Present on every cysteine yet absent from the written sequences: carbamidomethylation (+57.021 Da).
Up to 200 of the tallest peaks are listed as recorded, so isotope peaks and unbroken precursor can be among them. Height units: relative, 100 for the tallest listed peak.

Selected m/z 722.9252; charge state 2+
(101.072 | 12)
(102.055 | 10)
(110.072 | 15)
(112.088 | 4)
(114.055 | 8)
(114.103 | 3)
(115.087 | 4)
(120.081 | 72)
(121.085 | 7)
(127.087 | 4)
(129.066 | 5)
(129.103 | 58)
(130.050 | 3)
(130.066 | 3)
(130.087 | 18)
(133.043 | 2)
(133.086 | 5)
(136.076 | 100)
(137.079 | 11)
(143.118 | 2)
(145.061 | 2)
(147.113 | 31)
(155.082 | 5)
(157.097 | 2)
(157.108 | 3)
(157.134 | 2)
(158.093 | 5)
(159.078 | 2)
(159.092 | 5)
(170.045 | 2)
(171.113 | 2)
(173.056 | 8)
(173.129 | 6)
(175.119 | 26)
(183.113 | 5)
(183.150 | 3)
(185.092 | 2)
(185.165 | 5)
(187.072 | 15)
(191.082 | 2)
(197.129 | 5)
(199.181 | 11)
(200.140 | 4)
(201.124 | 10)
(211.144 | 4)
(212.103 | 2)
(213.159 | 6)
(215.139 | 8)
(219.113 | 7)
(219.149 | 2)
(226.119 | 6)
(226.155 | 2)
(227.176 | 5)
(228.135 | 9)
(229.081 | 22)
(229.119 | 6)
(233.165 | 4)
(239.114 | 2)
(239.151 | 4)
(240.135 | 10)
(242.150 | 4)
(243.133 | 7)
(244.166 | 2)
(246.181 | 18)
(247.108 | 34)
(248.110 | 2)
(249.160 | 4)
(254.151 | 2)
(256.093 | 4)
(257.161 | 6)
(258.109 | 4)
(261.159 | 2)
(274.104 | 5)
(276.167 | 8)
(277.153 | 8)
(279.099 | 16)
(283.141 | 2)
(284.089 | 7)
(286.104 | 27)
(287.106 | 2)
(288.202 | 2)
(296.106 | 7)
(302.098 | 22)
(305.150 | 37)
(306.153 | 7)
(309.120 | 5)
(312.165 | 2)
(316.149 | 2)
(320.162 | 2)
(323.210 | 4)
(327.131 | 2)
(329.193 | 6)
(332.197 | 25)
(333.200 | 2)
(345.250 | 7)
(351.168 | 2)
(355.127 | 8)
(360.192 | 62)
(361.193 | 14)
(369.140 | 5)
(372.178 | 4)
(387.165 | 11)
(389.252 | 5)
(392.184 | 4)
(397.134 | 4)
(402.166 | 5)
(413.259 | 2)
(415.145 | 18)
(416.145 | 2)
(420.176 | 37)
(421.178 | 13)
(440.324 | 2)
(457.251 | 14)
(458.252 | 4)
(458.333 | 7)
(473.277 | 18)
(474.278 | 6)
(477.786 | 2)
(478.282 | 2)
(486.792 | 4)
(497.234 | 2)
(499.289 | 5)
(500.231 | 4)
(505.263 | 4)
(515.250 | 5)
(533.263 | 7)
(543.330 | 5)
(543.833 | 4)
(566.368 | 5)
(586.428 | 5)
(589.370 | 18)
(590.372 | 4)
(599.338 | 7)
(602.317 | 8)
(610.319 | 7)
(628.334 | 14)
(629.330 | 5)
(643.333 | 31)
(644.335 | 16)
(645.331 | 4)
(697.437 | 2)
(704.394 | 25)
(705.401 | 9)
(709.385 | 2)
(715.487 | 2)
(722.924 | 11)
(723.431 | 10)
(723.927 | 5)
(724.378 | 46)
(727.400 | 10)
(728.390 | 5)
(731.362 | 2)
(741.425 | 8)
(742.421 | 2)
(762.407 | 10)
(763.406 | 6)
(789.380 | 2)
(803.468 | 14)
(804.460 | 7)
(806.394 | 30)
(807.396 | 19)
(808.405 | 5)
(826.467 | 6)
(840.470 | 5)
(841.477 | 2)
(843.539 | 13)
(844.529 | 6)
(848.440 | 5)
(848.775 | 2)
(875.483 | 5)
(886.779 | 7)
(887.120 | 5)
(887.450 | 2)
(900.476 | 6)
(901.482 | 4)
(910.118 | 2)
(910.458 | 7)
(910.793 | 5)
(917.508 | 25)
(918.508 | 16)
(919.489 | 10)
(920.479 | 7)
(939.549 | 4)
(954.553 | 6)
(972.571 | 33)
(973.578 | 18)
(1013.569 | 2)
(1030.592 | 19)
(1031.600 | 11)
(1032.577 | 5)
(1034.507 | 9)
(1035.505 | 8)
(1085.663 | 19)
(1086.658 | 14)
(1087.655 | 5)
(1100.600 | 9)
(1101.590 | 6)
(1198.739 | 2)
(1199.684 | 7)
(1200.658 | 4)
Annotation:
ion	m/z
y1 +K	147.113
y2 +V	246.181
y3 +V	345.250
y4 +I	458.333
y5 +K	586.428
y8 +EEQ	972.571
y8++	486.792
y9 +I	1085.663
y9++	543.330
y10 +L	1198.739
b2 +[+27.9949]-AF	247.108
b3 +L	360.192
b4 +I	473.277
b5 +E	602.317
b6 +E	731.362
b9 +QKI	1100.600
y1-H2O	129.103
y1-NH3	130.087
y4-H2O	440.324
y7-H2O++	413.259
y8-H2O++	477.786
a2	219.113
a3	332.197
precursor++	722.924
int(IEE)	372.178
int(EQKI)	499.289
int(IEEQ)	500.231
int(EEQK)	515.250
imm Q	101.072
imm E	102.055
imm F	120.081
imm F isotope	121.085
b2 isotope	248.110
a3 isotope	333.200
b3 isotope	361.193
b4 isotope	474.278
y9++ isotope	543.833
precursor++ isotope	723.431
precursor++ 2nd isotope	723.927
y8 isotope	973.578
y9 isotope	1086.658
y9 2nd isotope	1087.655
Candidate: [+27.9949]-AFLIEEQKIVVK - 85%; something else - 15%
Modifications: formylation on the N-terminus
Calculated monoisotopic mass: 1443.8337 Da
From protein: Large ribosomal subunit protein eL34 (Rpl34, Q9D1R9)
Residues: 94-105
Organism: Mus musculus

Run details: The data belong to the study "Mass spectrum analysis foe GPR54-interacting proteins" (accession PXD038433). The sample was taken from Mus musculus. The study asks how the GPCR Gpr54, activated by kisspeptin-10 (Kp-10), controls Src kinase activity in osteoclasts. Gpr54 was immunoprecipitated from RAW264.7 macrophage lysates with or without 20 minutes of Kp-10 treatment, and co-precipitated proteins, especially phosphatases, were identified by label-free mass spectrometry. Recorded for this sample: strain: RAW264.7; material: macrophage cell line whole-cell lysate; time: 20 minutes; extract: anti-Gpr54 immunoprecipitation, on-bead tryptic digest. The peptides result from digestion with trypsin. These are HCD spectra acquired on Q Exactive.